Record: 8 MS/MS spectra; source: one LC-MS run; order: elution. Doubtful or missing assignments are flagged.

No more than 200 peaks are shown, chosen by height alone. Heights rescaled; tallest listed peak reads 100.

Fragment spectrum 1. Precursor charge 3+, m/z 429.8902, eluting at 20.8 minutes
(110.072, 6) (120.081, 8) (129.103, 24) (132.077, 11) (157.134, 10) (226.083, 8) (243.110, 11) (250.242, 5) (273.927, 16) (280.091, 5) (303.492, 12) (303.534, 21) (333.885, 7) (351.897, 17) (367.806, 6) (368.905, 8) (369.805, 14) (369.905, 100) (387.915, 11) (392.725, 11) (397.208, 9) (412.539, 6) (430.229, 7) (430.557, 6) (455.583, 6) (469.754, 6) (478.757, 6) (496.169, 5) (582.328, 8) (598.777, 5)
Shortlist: unassigned
Measured neutral mass: 1286.649 Da

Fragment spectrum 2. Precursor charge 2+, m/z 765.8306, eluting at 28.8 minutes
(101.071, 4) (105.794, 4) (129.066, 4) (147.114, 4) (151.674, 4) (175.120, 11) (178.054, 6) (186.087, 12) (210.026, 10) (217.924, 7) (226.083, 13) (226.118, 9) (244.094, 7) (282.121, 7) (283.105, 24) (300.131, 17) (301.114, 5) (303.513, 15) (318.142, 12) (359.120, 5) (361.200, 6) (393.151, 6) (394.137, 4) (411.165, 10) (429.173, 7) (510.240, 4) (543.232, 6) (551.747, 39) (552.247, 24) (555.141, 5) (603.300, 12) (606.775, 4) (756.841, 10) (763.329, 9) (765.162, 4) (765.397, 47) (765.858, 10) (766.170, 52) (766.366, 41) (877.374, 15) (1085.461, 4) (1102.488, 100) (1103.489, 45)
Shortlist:
1. ENGQPQNC(cam)GGQWR	99%
Matched intensity: 59%; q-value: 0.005; Measured neutral mass: 1529.647 Da
Peak labels: 1102.488 y9, 1103.489 y9 iso1, 551.747 y9 2+, 283.105 b3-H2O, 552.247 y9 2+ iso1, 300.131 internal NGQ, 877.374 y7, 226.083 b2-H2O, 603.300 y5, 186.087 internal GQ, 175.120 y1, 411.165 b4-H2O, 763.329 y6, 226.118 internal QP, 429.173 b4, 244.094 b2, 361.200 y2, 543.232 y9-NH3 2+, 301.114 b3, 1085.461 y9-NH3, 101.071 imm. Q

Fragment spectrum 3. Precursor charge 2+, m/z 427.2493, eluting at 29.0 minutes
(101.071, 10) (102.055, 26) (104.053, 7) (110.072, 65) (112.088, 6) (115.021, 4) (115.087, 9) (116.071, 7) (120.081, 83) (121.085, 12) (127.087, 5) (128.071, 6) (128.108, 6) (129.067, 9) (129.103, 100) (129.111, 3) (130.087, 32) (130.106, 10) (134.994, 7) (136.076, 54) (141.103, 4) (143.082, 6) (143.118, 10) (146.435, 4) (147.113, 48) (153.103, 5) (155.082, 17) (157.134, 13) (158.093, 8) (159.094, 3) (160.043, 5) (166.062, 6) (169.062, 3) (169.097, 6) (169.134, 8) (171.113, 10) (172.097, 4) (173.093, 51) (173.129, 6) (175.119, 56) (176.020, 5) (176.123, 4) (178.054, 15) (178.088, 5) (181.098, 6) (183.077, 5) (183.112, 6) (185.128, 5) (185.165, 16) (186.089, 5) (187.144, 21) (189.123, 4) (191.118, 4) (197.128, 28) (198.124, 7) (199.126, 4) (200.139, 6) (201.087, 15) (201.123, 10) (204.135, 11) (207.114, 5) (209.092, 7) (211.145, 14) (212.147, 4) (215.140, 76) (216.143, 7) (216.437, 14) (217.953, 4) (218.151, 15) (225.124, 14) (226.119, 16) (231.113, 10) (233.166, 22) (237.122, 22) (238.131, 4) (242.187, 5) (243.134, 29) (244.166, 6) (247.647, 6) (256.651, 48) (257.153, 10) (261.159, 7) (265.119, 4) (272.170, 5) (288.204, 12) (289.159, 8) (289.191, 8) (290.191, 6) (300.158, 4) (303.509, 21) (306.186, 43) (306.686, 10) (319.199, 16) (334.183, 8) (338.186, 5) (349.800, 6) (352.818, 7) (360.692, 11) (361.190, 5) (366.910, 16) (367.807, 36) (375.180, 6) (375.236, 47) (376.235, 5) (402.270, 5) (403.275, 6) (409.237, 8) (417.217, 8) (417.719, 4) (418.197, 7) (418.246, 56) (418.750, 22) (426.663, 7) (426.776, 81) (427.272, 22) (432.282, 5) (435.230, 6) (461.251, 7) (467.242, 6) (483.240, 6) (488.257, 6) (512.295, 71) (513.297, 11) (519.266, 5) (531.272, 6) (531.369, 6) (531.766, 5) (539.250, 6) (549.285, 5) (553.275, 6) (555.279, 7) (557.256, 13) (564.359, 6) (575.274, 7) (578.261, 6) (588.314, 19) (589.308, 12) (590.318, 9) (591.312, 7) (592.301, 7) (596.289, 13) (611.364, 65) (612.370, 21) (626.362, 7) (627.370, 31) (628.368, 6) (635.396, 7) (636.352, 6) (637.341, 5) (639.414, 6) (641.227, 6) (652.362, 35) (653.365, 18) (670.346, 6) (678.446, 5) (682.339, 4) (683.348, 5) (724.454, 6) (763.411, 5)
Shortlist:
1. EIVHSLR	95%
Matched intensity: 32%; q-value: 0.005; Measured neutral mass: 852.484 Da
Peak labels: 215.140 a2, 512.295 y4, 611.364 y5, 110.072 imm. H, 175.119 y1, 418.246 p-H2O 2+, 256.651 y4 2+, 375.236 y3, 306.186 y5 2+, 243.134 b2, 102.055 a1, 418.750 p-H2O 2+ iso1, 612.370 y5 iso1, 225.124 b2-H2O, 288.204 y2, 513.297 y4 iso1, 257.153 y4 2+ iso1, 306.686 y5 2+ iso1, 158.093 y1-NH3, 461.251 b4-H2O, 216.143 a2 iso1, 112.088 imm. R-NH3, 247.647 y4-H2O 2+, 724.454 y6, 338.186 internal HSL, 176.123 y1 iso1

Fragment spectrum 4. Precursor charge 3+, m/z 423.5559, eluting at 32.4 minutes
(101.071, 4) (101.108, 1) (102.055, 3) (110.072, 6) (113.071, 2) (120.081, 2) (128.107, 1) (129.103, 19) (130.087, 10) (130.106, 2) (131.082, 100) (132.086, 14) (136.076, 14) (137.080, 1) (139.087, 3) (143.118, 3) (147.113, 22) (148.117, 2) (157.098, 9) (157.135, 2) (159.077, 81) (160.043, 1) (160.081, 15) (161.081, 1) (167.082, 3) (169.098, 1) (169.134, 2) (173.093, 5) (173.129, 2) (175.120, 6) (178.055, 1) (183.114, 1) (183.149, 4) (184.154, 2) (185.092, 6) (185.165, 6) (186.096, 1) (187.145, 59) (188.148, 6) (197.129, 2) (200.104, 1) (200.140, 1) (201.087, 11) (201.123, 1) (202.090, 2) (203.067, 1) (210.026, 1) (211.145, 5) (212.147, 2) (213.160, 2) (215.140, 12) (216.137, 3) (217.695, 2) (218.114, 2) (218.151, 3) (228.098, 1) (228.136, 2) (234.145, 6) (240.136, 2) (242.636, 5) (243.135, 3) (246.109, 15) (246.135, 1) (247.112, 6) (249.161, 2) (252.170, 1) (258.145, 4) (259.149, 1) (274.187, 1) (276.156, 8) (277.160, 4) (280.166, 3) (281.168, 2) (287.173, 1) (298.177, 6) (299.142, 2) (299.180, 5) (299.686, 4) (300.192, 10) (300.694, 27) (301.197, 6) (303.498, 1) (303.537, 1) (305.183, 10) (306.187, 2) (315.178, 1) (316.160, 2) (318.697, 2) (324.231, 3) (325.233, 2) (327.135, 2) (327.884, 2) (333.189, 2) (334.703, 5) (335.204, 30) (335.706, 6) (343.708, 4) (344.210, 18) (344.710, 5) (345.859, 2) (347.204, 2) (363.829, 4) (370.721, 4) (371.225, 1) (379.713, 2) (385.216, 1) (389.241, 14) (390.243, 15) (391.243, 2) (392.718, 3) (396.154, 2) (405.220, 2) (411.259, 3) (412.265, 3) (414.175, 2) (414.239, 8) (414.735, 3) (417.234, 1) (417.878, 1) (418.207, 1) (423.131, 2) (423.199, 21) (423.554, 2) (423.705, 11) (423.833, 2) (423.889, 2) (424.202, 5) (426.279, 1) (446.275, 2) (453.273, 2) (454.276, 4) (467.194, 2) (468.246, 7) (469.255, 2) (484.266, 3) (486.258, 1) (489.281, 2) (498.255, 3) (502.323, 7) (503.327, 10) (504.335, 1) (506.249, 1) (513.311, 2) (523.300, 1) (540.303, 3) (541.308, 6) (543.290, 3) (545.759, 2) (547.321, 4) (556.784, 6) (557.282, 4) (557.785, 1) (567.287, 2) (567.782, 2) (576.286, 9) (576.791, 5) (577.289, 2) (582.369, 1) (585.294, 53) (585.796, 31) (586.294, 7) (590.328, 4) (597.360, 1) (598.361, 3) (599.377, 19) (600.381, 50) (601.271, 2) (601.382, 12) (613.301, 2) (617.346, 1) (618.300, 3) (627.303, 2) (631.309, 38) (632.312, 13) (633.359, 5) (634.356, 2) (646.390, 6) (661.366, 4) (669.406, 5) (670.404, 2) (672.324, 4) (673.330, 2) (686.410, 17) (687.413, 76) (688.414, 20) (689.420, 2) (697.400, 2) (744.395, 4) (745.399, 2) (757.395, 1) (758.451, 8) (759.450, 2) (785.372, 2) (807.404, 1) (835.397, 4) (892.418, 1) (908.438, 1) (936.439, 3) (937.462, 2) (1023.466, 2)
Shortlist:
1. VGTRLDEYTSK	90%
Matched intensity: 17%; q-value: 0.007; Measured neutral mass: 1267.646 Da
Peak labels: 585.294 y10 2+, 585.796 y10 2+ iso1, 147.113 y1, 129.103 a2, 136.076 imm. Y, 130.087 y1-NH3, 576.286 y10-H2O 2+, 157.098 b2, 586.294 y10 2+ iso2, 234.145 y2, 556.784 y9 2+, 576.791 y10-H2O 2+ iso1, 557.282 y9 2+ iso1, 258.145 b3, 216.137 y2-H2O, 102.055 imm. E, 498.255 y4, 139.087 b2-H2O, 148.117 y1 iso1, 423.554 p 3+, 240.136 b3-H2O, 577.289 y10-H2O 2+ iso2, 130.106 a2 iso1, 627.303 y5, 423.889 p 3+ iso1, 259.149 b3 iso1, 557.785 y9 2+ iso2, 101.108 imm. K, 417.878 p-NH3 3+, 137.080 imm. Y iso1
Probable second peptide in the scan: SASPILEK (2+, m/z 422.74): 159.077 b2, 246.109 b3, 276.156 y2, 389.241 y3, 502.323 y4, 599.377 y5, 686.410 y6

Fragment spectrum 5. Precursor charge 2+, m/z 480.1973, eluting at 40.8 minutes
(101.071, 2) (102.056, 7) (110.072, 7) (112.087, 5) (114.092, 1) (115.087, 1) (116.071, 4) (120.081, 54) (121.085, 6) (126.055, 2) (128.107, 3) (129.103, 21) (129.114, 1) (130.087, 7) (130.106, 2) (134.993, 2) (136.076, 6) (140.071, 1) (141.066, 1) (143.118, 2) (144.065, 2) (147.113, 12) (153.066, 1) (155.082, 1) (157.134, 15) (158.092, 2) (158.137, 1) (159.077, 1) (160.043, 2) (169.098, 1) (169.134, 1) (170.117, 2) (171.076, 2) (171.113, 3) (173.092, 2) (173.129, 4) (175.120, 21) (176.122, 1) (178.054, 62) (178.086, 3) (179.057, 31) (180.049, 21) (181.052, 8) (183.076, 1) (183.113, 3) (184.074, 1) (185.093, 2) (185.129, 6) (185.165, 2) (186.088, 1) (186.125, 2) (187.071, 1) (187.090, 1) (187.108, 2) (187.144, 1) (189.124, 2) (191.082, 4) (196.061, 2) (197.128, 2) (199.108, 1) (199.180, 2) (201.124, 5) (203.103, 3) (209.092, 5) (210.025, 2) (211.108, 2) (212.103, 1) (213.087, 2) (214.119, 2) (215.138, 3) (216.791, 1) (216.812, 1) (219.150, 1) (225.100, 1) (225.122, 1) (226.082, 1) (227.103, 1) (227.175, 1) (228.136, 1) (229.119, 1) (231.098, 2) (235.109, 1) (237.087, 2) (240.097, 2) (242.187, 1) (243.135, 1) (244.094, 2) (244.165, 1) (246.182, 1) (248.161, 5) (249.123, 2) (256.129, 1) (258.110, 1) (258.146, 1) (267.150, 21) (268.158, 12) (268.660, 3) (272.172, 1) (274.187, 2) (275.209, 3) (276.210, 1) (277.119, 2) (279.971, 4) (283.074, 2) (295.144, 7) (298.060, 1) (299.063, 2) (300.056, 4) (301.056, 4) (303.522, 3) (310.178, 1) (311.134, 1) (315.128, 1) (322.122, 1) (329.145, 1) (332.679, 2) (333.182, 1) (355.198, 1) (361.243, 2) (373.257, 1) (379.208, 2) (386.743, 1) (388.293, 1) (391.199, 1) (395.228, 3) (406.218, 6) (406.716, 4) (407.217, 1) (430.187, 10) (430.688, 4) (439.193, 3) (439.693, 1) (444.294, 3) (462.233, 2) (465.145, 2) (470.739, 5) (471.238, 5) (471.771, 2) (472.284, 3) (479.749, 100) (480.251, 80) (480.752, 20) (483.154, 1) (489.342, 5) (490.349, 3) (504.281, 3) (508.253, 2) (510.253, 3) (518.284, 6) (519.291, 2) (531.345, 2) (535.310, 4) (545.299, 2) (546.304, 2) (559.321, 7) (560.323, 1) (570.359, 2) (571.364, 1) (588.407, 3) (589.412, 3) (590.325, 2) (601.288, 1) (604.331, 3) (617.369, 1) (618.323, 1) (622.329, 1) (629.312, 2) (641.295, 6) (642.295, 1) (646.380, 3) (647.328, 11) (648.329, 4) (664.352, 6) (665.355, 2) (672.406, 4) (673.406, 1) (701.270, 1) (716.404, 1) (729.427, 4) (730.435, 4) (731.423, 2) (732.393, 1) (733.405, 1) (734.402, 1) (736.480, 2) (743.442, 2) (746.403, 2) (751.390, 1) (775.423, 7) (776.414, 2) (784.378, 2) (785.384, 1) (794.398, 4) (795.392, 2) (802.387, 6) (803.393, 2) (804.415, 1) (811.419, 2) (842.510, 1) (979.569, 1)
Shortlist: unidentified
Measured neutral mass: 958.380 Da

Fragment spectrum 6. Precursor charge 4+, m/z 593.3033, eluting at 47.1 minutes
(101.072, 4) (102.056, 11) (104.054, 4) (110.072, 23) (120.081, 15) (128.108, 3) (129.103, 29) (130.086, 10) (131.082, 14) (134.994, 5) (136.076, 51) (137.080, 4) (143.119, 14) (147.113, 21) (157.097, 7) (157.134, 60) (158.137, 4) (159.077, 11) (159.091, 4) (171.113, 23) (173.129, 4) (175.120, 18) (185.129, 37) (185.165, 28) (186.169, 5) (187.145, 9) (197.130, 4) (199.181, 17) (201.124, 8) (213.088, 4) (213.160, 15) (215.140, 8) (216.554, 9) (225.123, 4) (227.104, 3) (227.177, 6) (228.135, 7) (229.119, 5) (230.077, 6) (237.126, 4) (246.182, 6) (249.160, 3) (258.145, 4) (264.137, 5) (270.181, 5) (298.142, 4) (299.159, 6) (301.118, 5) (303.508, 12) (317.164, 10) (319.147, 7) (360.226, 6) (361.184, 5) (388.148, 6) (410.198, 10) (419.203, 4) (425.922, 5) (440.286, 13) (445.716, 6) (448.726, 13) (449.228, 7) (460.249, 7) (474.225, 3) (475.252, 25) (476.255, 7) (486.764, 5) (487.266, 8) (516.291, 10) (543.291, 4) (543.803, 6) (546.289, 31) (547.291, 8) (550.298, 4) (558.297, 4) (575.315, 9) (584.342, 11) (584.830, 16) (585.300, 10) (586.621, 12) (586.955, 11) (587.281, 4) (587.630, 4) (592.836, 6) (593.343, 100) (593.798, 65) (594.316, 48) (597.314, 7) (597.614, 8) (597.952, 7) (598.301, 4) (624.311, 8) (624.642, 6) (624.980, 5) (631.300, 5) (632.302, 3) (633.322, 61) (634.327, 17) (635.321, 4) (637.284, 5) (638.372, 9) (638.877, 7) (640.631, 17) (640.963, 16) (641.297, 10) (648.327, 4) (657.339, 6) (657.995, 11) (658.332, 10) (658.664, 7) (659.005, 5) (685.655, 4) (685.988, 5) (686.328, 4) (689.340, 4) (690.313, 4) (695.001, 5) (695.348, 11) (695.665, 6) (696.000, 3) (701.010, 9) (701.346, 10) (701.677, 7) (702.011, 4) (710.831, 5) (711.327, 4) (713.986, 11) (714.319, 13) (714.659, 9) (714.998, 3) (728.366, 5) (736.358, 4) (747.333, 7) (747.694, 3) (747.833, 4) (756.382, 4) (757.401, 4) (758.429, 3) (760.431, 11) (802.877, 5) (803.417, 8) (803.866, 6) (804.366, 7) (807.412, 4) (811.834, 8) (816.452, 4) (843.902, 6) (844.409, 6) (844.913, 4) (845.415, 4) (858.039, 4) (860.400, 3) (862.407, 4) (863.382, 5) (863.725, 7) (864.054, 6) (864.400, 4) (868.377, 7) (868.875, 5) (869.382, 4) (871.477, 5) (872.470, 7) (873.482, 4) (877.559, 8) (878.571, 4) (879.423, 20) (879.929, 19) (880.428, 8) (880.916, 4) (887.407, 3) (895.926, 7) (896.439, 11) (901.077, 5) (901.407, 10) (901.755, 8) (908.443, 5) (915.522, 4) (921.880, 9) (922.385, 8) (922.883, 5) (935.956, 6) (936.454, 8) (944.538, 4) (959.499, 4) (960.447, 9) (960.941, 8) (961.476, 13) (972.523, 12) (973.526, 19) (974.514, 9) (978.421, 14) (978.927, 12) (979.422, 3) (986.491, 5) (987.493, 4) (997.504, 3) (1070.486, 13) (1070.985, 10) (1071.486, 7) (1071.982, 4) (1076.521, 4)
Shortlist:
1. LGVETIAVDRYEGAPAMHVADR	95%
Matched intensity: 21%; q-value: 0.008; Measured neutral mass: 2369.184 Da
Peak labels: 136.076 imm. Y, 171.113 b2, 110.072 imm. H, 879.423 y16 2+, 879.929 y16 2+ iso1, 175.120 y1, 143.119 a2, 448.726 y8 2+, 586.621 y16 3+, 586.955 y16 3+ iso1, 896.439 y8, 102.056 imm. E, 657.995 y18 3+, 701.346 y19 3+ iso1, 658.332 y18 3+ iso1, 701.010 y19 3+, 880.428 y16 2+ iso2, 936.454 y17 2+ iso1, 624.311 y17 3+, 597.314 y5, 460.249 y4, 449.228 y8 2+ iso1, 658.664 y18 3+ iso2, 701.677 y19 3+ iso2, 843.902 y15 2+, 935.956 y17 2+, 624.642 y17 3+ iso1, 299.159 y5 2+, 844.409 y15 2+ iso1, 361.184 y3, 986.491 y18 2+, 624.980 y17 3+ iso2, 270.181 b3, 137.080 imm. Y iso1, 104.054 imm. M, 844.913 y15 2+ iso2, 845.415 y15 2+ iso3, 702.011 y19 3+ iso3

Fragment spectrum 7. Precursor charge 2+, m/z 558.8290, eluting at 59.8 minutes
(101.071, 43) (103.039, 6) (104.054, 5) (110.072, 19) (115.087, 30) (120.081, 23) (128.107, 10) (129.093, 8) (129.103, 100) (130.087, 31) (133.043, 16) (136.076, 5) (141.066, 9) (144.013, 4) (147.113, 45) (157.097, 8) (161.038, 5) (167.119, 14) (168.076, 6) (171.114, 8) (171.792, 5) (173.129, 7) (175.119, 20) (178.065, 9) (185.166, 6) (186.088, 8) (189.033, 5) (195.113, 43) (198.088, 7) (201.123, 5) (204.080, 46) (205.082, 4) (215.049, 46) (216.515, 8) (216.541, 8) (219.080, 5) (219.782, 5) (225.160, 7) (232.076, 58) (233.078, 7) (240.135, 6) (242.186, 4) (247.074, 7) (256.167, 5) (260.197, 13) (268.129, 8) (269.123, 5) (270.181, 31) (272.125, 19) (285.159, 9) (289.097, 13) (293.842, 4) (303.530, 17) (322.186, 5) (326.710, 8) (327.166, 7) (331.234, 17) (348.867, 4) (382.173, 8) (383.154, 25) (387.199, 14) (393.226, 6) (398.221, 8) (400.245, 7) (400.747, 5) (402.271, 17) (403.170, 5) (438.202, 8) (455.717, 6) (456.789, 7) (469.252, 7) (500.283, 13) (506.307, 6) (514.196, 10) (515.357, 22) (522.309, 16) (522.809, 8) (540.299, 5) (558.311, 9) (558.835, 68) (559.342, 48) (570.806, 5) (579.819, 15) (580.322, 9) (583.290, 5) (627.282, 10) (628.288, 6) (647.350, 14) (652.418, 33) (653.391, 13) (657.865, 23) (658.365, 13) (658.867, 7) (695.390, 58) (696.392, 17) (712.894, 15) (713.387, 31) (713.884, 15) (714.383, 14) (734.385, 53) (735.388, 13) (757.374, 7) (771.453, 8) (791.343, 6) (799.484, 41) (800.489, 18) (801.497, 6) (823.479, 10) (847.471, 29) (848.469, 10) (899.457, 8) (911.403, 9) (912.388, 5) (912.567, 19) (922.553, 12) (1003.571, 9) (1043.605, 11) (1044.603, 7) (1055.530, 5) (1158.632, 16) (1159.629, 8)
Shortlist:
1. LGVLSFLPDR	90%
Matched intensity: 13%; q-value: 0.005; Measured neutral mass: 1115.643 Da
Peak labels: 734.385 y6, 270.181 b3, 847.471 y7, 120.081 imm. F, 175.119 y1, 387.199 y3, 647.350 y5, 735.388 y6 iso1, 500.283 y4, 848.469 y7 iso1, 171.114 b2, 242.186 a3

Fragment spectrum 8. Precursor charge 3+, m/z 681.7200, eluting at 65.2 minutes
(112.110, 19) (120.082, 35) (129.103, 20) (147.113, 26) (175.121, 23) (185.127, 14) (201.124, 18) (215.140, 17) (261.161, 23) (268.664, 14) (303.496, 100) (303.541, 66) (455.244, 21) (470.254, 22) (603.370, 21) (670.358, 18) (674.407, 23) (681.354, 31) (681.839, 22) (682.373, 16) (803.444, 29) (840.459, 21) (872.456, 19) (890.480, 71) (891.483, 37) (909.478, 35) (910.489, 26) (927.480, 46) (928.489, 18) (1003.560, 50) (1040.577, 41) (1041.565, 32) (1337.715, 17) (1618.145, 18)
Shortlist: unidentified
Measured neutral mass: 2042.138 Da

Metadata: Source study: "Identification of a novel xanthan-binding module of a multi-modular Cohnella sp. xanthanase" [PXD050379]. The origin of the sample is Cohnella sp. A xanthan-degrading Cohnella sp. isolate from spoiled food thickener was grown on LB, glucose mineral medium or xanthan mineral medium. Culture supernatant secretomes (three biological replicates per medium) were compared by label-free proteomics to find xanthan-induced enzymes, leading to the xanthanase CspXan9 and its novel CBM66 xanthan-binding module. Sample conditions: strain: 56 VKM B-36720; genome: JAZDQE000000000; material: culture supernatant (secretome); extract: in-gel tryptic digest. Digestion of the proteins employed trypsin. Fragment spectra were generated by HCD and measured on Q Exactive HF.